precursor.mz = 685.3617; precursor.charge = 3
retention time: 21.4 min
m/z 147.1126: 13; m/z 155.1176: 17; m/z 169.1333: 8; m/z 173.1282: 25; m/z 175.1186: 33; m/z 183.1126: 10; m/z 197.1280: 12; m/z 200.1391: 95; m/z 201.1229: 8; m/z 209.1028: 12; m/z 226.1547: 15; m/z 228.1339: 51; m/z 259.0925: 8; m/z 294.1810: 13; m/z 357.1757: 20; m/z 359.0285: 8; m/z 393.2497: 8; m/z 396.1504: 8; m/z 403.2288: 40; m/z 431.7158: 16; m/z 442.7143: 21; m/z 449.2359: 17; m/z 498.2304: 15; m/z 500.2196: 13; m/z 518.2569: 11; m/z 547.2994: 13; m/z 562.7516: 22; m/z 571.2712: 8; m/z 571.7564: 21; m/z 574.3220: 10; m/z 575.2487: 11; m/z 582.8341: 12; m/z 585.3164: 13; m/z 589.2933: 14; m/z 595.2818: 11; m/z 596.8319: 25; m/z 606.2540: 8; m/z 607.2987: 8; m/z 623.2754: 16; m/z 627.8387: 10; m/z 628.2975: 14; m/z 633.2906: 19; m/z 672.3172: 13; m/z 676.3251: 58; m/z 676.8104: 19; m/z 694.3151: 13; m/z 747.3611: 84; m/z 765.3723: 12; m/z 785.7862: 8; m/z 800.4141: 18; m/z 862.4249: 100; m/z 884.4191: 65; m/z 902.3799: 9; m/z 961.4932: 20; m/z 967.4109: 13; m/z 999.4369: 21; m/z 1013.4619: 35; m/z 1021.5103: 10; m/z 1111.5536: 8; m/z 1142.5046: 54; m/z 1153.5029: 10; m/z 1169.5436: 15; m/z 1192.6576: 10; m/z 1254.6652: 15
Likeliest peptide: KPETDTKPPVVPSASASQSK
Certainty: confident
Modified residues: none | Calculated mass: 2053.0691 Da | Mass error: -2.9 ppm | Matched intensity: 32% | Backbone bonds with an ion: 10 of 19 | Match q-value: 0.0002 | Protein match: WD repeat domain 5 (WDR5, A0A671V4J5) | Measured neutral mass: 2053.063 Da | Order not fixed by the main ion series: K1-P2, E3-D5, P8-V10, S13-A14, S15-A16, S17-S19
Ion assignments: y1 147.1126; b2 226.1547; internal PPV 294.1810; internal PPVV 393.2497; y9++ 431.7158; y4 449.2359; b10++ 547.2994; b5 571.2712; y6-H2O 589.2933; b11++ 596.8319; y6 607.2987; y13++ 627.8387; b6 672.3172; y8-H2O 747.3611; y8 765.3723; b7 800.4141; y9 862.4249; y10 961.4932; b11 1192.6576; y13 1254.6652

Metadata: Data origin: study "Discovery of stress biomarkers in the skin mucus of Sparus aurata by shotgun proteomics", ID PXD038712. The biological source of the sample is Sparus aurata. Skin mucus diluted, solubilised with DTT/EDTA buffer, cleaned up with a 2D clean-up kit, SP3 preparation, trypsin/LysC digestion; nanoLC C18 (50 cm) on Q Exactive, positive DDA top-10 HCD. The digest was prepared with trypsin. Instrument for these spectra: Q Exactive.